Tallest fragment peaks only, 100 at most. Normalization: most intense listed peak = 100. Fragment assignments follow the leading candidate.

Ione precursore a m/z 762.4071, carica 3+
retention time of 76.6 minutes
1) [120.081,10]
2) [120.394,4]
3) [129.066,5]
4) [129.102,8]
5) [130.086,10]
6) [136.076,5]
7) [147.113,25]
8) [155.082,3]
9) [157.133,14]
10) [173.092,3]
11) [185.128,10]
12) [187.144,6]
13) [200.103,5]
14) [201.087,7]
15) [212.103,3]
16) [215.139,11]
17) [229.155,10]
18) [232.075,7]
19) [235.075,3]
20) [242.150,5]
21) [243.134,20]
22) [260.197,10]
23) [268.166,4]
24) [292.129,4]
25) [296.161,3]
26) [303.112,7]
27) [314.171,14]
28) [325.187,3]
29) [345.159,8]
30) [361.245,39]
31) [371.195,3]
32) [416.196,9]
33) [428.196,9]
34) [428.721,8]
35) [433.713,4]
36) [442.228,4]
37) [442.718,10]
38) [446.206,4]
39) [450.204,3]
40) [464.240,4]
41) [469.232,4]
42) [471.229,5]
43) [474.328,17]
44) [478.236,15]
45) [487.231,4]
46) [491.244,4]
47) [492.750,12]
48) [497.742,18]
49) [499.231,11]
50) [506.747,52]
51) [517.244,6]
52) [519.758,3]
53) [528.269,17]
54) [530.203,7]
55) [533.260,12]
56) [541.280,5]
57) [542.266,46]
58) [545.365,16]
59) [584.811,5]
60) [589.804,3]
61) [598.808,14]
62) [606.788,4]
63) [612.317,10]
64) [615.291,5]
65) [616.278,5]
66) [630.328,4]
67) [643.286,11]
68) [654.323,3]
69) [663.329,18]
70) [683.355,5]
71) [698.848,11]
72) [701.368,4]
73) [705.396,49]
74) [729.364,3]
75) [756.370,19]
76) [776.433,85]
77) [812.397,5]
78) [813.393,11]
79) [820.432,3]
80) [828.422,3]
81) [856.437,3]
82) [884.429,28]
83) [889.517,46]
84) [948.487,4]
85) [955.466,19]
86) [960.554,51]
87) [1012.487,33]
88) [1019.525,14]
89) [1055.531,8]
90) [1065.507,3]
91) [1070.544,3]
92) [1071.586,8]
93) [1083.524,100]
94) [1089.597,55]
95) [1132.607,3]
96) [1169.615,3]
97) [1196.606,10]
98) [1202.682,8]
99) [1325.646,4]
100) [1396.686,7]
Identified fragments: [(1083.524, "b12+"), (776.433, "y7+"), (1089.597, "y10+"), (506.747, "b11++"), (960.554, "y9+"), (705.396, "y6+"), (889.517, "y8+"), (542.266, "b12++"), (361.245, "y3+"), (1012.487, "b11+"), (884.429, "b9+"), (147.113, "y1+"), (243.134, "internal IE"), (955.466, "b10+"), (756.370, "b7+"), (663.329, "b14++"), (497.742, "b11-H2O++"), (474.328, "y4+"), (545.365, "y5+"), (478.236, "b10++"), (314.171, "internal AIE"), (1019.525, "b12-CH4SO+"), (598.808, "b13++"), (157.133, "internal AI-CO"), (533.260, "b12-H2O++"), (813.393, "b8+"), (643.286, "b6+"), (698.848, "b15++"), (215.139, "internal LT"), (1196.606, "b13+"), (260.197, "y2+"), (130.086, "y1-NH3+"), (229.155, "y4-NH3++"), (442.718, "b9++"), (185.128, "internal AI"), (416.196, "internal AIAC(cam)"), (129.102, "y1-H2O+"), (1055.531, "a12+"), (1202.682, "y11+"), (345.159, "internal IAC(cam)"), (1071.586, "y10-H2O+"), (303.112, "internal AC(cam)A"), (232.075, "internal AC(cam)"), (530.203, "b5+"), (1396.686, "b15+"), (201.087, "internal EA"), (187.144, "internal LT-CO"), (242.150, "internal LGA"), (129.066, "internal GA"), (200.103, "internal GAA"), (615.291, "a6+"), (948.487, "b11-CH4SO+"), (1325.646, "b14+"), (433.713, "b9-H2O++"), (469.232, "b10-H2O++"), (446.206, "internal C(cam)ALT"), (1065.507, "b12-H2O+"), (820.432, "b9-CH4SO+"), (296.161, "internal AIE-H2O"), (589.804, "b13-H2O++"), (235.075, "b2+"), (856.437, "a9+"), (1132.607, "b13-CH4SO+"), (371.195, "internal GAIE"), (173.092, "internal EA-CO"), (654.323, "b14-H2O++")]
Proposed sequence: SM(ox)TGHLLGAAGAIEAIAC(cam)ALTIK
Estimated probability: 99%
Modified residues: oxidation on M2 and carbamidomethylation on C18
Molecular formula: C98H169N27O31S2
Theoretical neutral mass: 2284.1919 Da
Error: +3.3 ppm
Explained intensity: 85%
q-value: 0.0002
Order not shown by the fragments: S1-M2, T3-H5

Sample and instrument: Protein cleavage by trypsin. Which instrument and fragmentation? Orbitrap Exploris 480 and HCD.